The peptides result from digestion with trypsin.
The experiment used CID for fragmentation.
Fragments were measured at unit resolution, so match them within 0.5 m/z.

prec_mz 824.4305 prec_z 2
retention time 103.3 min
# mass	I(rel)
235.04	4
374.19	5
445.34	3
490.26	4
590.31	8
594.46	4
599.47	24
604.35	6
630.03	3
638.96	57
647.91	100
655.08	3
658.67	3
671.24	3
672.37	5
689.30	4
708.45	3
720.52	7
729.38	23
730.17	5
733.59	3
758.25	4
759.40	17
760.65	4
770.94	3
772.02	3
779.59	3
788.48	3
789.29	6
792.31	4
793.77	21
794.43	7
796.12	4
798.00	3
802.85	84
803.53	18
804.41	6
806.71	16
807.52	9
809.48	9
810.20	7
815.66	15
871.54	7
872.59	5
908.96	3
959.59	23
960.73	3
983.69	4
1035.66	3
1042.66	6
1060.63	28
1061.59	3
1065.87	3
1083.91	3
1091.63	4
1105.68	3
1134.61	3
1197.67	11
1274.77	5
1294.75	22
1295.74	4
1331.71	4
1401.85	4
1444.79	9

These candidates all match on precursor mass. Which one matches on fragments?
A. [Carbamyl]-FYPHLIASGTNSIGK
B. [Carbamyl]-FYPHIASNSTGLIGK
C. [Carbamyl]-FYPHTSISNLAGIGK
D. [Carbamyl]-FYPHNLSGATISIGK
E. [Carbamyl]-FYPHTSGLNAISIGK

Option: C; peptide: [Carbamyl]-FYPHTSISNLAGIGK. Number of matched b and y ions: 8 for A, 10 for B, 16 for C, 12 for D and 12 for E.

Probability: 85%
Matched peaks:
374.19 y4
445.34 y5
590.31 y12-H2O++
599.47 y12++
638.96 y13-H2O++
647.91 y13++
671.24 b5-H2O
689.30 b5
729.38 y14++
759.40 y8
815.66 parent-H2O++
871.54 b7-H2O
959.59 y10
960.73 y10 iso1
1042.66 y11-H2O
1060.63 y11
1061.59 y11 iso1
1197.67 y12
1274.77 b11
1294.75 y13
1295.74 y13 iso1
1331.71 b12
1444.79 b13